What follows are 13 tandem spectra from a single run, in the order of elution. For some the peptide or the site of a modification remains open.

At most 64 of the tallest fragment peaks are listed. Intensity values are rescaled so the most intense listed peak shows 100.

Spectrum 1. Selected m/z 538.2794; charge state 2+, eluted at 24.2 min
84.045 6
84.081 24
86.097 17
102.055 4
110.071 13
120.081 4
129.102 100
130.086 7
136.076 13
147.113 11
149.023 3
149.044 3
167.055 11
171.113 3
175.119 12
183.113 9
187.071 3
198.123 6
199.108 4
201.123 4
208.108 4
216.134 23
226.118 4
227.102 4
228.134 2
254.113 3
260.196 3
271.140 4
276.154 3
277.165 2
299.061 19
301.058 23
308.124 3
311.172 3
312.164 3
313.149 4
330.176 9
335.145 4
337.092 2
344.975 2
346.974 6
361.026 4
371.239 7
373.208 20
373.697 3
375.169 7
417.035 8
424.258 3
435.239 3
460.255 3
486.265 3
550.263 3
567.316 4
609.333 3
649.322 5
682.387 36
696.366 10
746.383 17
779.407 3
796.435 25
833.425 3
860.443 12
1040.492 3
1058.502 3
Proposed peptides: {"SKNPVDM[Oxidation]LR": "almost certain"}
Protein's organism: Schistosoma mansoni
Labelled peaks:
682.387  y6-CH4SO
84.081  immonium K-NH3
216.134  b2
746.383  y6
86.097  immonium L/I
175.119  y1
330.176  b3
371.239  y3-CH4SO
198.123  b2-H2O
199.108  b2-NH3
313.149  b3-NH3
312.164  b3-H2O
486.265  y4-CH4SO
550.263  y4
311.172  int NPV
435.239  y3
373.697  y6²⁺

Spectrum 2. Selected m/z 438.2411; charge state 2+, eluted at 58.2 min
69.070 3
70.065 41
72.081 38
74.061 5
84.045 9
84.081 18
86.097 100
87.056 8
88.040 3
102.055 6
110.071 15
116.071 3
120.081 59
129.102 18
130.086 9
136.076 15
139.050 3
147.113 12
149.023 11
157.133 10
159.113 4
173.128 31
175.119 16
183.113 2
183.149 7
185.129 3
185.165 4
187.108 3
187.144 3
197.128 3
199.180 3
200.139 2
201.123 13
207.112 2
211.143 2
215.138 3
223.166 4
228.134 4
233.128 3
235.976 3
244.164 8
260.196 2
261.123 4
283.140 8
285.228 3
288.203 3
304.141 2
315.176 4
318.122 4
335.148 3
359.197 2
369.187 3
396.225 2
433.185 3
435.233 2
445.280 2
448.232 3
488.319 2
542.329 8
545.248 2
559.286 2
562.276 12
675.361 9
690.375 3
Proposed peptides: {"SLINIC[Carbamidomethyl]R": "almost certain"}
Protein's organism: Schistosoma mansoni
Labelled peaks:
86.097  immonium L/I
173.128  a2
175.119  y1
201.123  b2
562.276  y4
675.361  y5
87.056  immonium N
318.122  y2-NH3
448.232  y3
335.148  y2
545.248  y4-NH3
183.113  b2-H2O

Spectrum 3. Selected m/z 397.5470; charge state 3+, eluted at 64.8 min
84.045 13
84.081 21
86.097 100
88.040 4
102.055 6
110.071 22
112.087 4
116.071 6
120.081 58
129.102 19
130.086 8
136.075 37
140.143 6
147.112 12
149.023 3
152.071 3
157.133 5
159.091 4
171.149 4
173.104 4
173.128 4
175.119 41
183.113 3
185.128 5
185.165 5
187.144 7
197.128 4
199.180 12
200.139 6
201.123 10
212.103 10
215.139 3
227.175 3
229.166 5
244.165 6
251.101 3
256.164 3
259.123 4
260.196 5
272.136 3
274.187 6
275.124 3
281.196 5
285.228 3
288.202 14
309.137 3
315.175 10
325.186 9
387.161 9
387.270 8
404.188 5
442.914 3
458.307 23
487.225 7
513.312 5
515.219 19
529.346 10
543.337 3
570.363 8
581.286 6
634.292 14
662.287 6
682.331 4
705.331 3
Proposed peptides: {"DRDQFAALVR": "almost certain"}
Protein's organism: Schistosoma mansoni
Labelled peaks:
86.097  immonium L/I
120.081  immonium F
175.119  y1
458.307  y4
515.219  b4
634.292  a5
84.045  immonium Q-NH3
529.346  y5
387.161  b3
387.270  y3
487.225  a4
662.287  b5
274.187  y2
157.133  int AL-CO
185.128  int AL
88.040  a1
112.087  immonium R-NH3
256.164  int AAL
272.136  b2

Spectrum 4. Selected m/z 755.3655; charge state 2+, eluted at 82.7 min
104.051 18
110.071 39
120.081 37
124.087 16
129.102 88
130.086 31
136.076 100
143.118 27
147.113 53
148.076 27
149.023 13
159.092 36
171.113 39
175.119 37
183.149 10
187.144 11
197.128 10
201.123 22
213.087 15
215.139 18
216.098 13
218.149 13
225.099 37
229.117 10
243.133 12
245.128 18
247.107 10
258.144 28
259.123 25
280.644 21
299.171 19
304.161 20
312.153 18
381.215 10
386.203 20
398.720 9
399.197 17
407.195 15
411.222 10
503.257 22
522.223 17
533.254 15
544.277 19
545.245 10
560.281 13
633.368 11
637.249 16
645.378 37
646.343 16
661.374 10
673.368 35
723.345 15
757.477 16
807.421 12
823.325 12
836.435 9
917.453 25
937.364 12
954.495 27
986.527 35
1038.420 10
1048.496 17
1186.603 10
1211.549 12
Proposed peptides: {"VAQYMGDVLEEQK": "almost certain"}
Protein's organism: Schistosoma mansoni
Labelled peaks:
136.076  immonium Y
129.102  y1-H2O
147.113  y1
171.113  b2
130.086  y1-NH3
258.144  y2-NH3
143.118  a2
917.453  y8
386.203  y3-H2O
299.171  b3
104.051  immonium M
1048.496  y9
646.343  y5
533.254  y4
1211.549  y10

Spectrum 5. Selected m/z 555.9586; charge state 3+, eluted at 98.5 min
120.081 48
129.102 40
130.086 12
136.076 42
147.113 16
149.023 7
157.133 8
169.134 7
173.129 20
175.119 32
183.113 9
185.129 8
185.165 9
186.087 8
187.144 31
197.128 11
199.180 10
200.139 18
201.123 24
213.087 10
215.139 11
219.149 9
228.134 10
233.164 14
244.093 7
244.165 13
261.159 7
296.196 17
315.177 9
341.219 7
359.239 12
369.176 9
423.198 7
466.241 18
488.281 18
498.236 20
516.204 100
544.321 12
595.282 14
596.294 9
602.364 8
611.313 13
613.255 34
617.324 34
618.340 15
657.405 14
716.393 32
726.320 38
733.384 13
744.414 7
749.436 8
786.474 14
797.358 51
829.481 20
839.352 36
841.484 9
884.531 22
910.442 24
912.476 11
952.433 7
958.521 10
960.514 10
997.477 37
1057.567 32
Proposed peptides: {"IFANYPNIDLSDRK": "highly likely"}
Labelled peaks:
120.081  immonium F
136.076  immonium Y
129.102  y1-H2O
1057.567  y9
147.113  y1
233.164  a2
733.384  y6
130.086  y1-NH3
960.514  y8
261.159  b2
Probable second peptide in the scan: RDEDPPELVEEAIR [z=3] - y1 175.119, y3 359.239, y4 488.281, b4 516.204, b5 613.255, y5 617.324, y6 716.393, y7 829.481, b7 839.352, b8 952.433, y8 958.521

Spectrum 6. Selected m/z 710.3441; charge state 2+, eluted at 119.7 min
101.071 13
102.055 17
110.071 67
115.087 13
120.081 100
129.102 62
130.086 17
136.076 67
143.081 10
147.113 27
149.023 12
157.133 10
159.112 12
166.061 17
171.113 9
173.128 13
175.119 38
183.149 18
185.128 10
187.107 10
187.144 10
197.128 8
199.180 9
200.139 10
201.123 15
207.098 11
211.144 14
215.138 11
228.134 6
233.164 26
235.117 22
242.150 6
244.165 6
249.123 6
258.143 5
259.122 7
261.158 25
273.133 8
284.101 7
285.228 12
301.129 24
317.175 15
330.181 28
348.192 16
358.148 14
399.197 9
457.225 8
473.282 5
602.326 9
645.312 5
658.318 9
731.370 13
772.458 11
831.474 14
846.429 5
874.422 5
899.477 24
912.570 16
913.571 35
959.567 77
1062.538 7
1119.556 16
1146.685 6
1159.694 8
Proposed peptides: {"YHGYPYGLFFR": "highly likely"}
Protein's organism: Schistosoma mansoni
Labelled peaks:
120.081  immonium F
110.071  immonium H
136.076  immonium Y
175.119  y1
899.477  y7
301.129  b2
1119.556  y9
358.148  b3
273.133  a2
1062.538  y8

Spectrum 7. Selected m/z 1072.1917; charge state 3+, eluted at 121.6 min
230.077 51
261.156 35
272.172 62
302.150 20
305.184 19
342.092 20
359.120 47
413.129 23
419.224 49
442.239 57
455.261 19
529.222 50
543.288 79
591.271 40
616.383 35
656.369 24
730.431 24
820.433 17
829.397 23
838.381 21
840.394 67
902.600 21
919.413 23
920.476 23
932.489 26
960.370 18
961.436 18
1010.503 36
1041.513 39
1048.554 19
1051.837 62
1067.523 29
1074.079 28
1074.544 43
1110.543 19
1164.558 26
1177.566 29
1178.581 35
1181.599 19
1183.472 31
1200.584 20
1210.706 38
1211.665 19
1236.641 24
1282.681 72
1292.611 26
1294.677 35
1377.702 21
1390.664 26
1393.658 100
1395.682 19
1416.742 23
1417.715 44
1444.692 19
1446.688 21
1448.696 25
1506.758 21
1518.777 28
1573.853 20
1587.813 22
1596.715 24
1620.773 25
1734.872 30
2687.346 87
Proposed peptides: {"AVDNEPVYNQTHINLITDEQTYLTHGTK": "highly likely"}
Protein's organism: Schistosoma mansoni
Labelled peaks:
1393.658  y12
543.288  y5
442.239  y4
529.222  b5
359.120  int DNE
1010.503  b18-H2O²⁺
1177.566  y10
1292.611  y11
656.369  y6
920.476  y8
1506.758  y13
1446.688  b25-H2O²⁺
305.184  y3
1048.554  y9

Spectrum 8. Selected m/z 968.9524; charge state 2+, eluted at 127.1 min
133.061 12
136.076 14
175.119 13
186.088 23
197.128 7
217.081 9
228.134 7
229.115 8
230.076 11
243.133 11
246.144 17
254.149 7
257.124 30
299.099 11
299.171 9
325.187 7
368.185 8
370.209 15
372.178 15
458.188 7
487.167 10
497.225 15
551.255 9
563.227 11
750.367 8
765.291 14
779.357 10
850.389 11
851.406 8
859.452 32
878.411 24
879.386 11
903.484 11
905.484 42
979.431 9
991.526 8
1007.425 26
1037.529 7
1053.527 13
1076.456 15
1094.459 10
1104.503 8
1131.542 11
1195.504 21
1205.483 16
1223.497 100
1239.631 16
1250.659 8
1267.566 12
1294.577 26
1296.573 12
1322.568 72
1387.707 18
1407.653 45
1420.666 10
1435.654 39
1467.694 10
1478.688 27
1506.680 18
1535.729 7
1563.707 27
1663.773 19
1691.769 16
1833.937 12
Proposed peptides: {"GRDEC[Carbamidomethyl]FIESEVIAGQIN": "almost certain"}
Protein's organism: Schistosoma mansoni
Labelled peaks:
1223.497  b10
1322.568  b11
1407.653  a12
1435.654  b12
257.124  int AGQ
1563.707  b14
1478.688  a13
1294.577  a11
1007.425  b8
1195.504  a10
1663.773  a15
1506.680  b13
246.144  y2
1205.483  b10-H2O
1691.769  b15
1076.456  b9-H2O
370.209  int IAGQ
765.291  b6
133.061  y1
1094.459  b9
299.171  int GQI
979.431  a8
229.115  y2-NH3
228.134  y2-H2O

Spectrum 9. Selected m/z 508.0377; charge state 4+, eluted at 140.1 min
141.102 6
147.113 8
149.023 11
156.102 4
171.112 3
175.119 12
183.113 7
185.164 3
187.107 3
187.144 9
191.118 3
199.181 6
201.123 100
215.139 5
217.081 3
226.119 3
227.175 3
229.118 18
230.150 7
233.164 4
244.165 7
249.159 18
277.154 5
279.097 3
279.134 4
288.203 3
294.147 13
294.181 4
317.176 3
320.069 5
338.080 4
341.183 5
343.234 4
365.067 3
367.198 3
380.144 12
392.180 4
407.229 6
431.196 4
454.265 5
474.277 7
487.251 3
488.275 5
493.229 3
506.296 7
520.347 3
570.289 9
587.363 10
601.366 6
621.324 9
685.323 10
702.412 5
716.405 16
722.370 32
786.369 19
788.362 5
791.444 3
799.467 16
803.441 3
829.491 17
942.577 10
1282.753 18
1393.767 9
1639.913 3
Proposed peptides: {"IYIDLEPDKLIELGNKR": "almost certain"}
Protein's organism: Schistosoma mansoni
Labelled peaks:
249.159  a2
1282.753  y11
829.491  y7
716.405  y6
175.119  y1
942.577  y8
587.363  y5
1393.767  y12-H2O
474.277  y4
454.265  int PDKL
341.183  int PDK
277.154  b2
392.180  int YID
294.181  y5²⁺
487.251  b4-H2O
1639.913  y14

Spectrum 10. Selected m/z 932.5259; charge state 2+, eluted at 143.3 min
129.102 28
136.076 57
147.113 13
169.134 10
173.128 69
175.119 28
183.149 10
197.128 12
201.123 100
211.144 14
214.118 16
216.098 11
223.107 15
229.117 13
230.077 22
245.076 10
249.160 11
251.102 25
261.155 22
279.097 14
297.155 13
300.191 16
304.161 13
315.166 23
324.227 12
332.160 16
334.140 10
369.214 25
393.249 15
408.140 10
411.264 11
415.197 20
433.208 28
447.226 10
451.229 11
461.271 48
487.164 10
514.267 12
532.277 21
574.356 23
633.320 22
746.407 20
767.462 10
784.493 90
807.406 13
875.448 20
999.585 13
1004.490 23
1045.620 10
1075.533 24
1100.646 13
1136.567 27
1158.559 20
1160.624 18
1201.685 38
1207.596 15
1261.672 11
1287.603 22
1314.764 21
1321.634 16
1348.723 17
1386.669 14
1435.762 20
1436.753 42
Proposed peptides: {"LIFLSSASSLPSSISINK": "less likely", "LPSSQLHTGRVLAWAAR as its M+1 isotope": "less likely"}
Different peptides fit this precursor.
Labelled peaks under the best match:
461.271  y4
129.102  y1-H2O
574.356  b5
261.155  y2
147.113  y1

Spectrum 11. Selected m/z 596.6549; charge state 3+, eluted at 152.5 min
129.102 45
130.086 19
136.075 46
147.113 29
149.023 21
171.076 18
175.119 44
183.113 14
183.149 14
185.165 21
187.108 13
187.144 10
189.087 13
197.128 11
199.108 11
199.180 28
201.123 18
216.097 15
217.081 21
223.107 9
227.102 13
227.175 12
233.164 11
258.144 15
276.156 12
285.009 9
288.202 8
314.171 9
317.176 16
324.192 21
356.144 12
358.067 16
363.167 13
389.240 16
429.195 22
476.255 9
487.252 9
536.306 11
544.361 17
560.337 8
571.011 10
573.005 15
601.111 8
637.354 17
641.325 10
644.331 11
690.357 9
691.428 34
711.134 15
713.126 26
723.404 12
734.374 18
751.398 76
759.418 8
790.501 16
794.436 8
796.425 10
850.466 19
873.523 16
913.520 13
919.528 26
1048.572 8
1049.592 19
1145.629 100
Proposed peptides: {"TDVDVLPEEVFGALKR": "almost certain"}
Protein's organism: Schistosoma mansoni
Labelled peaks:
1145.629  y10
175.119  y1
691.428  y6
919.528  y8
429.195  int DVDV
217.081  b2
544.361  y5
790.501  y7
189.087  a2
356.144  int PEE
314.171  int VDV
1048.572  y9

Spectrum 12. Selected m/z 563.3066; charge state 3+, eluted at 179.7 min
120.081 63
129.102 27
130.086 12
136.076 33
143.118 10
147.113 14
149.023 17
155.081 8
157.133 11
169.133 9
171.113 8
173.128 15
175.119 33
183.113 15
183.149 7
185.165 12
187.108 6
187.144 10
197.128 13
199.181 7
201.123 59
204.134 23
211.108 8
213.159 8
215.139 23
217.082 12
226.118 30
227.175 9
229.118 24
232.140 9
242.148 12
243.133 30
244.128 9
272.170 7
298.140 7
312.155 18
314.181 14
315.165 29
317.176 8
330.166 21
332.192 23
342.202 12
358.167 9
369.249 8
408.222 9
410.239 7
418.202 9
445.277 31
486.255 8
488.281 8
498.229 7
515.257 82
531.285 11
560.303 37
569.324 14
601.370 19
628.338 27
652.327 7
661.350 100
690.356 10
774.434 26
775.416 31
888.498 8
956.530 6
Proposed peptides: {"GSVLEVESLLTDLQGK": "almost certain"}
Protein's organism: Schistosoma mansoni
Labelled peaks:
661.350  y6
560.303  y5
445.277  y4
226.118  b3-H2O
315.165  y3-NH3
129.102  y1-H2O
774.434  y7
332.192  y3
204.134  y2
330.166  int ESL
312.155  int ESL-H2O
147.113  y1
314.181  y3-H2O
130.086  y1-NH3
342.202  int VLE
244.128  b3
486.255  b5
187.108  y2-NH3

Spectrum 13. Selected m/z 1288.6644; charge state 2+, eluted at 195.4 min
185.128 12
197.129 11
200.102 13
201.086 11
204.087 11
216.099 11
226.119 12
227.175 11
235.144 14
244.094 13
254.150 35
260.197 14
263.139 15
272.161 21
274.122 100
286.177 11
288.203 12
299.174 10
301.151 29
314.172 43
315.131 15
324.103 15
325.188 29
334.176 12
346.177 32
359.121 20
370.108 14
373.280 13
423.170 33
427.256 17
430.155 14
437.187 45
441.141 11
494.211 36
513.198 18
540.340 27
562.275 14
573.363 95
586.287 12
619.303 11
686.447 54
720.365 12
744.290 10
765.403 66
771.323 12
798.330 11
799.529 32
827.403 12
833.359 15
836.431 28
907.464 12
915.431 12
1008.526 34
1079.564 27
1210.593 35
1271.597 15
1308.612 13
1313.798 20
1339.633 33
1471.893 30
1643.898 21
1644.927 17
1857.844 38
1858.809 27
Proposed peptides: {"VATAQDDMTGDGTTSNVLLIAELLK": "highly likely"}
Protein's organism: Schistosoma mansoni
Labelled peaks:
573.363  y5
686.447  y6
314.172  int IAE
254.150  b3-H2O
799.529  y7
1471.893  y14
301.151  int TAQ
325.188  b4-H2O
272.161  b3
1643.898  y16
359.121  int QDD
1313.798  y12
427.256  int LIAE
315.131  int AQD
430.155  int AQDD
260.197  y2
373.280  y3
586.287  b6

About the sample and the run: Sample source (organism): Schistosoma mansoni. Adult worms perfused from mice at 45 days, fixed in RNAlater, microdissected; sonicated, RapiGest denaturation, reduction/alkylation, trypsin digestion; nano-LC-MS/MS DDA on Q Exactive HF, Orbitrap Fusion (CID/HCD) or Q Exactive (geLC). Recorded for this sample: material: male posterior third (back end); time: adult, 45 days after mouse infection; sex: male. enzyme=trypsin.